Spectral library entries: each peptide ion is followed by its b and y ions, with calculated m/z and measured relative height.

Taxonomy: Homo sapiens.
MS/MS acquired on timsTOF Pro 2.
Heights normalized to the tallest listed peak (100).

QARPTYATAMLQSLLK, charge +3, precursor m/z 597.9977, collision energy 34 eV
260.197 14 y2
351.231 18 y6++
356.204 11 b3
359.188 30 b6++
373.281 21 y3
394.706 24 b7++
445.230 29 b8++
453.257 4 b4
460.313 6 y4
546.269 26 b10++
554.305 22 b5
588.372 14 y5
701.456 41 y6
717.368 53 b6
788.405 42 b7
796.945 16 y14++
823.440 9 b15++
832.464 10 y15++
832.496 100 y7
889.453 45 b8
903.533 60 y8
960.490 38 b9
1004.581 28 y9
1075.618 2 y10
1091.530 14 b10
1204.614 7 b11

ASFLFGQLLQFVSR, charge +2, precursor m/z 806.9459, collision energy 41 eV
262.151 52 y2
306.145 100 b3
419.229 90 b4
508.288 47 y4
566.297 30 b5
636.346 50 y5
749.430 34 y6
751.377 35 b7
862.515 38 y7
864.461 31 b8
977.545 45 b9
990.573 84 y8
1047.595 37 y9
1105.604 50 b10
1194.663 61 y10
1252.672 23 b11
1351.741 20 b12

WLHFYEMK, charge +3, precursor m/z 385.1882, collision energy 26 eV
278.153 50 y2
407.196 100 y3
427.697 61 y6++
437.230 40 b3
484.239 53 y7++
504.226 19 b7++
570.259 31 y4
717.328 70 y5
854.387 74 y6

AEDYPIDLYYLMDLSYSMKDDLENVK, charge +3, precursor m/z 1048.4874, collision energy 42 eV
316.114 73 b3
479.177 40 b4
576.230 64 b5
689.314 35 b6
714.837 29 y12++
717.378 19 y6
804.341 30 b7
828.893 36 y14++
894.413 24 y15++
917.425 37 b8
950.955 29 y16++
1032.487 34 y17++
1080.488 19 b9
1091.540 40 y9
1114.019 22 y18++
1170.561 37 y19++
1178.572 25 y10
1228.074 41 y20++
1243.552 30 b10
1284.616 41 y21++
1333.142 100 y22++
1414.674 8 y23++
1472.188 33 y24++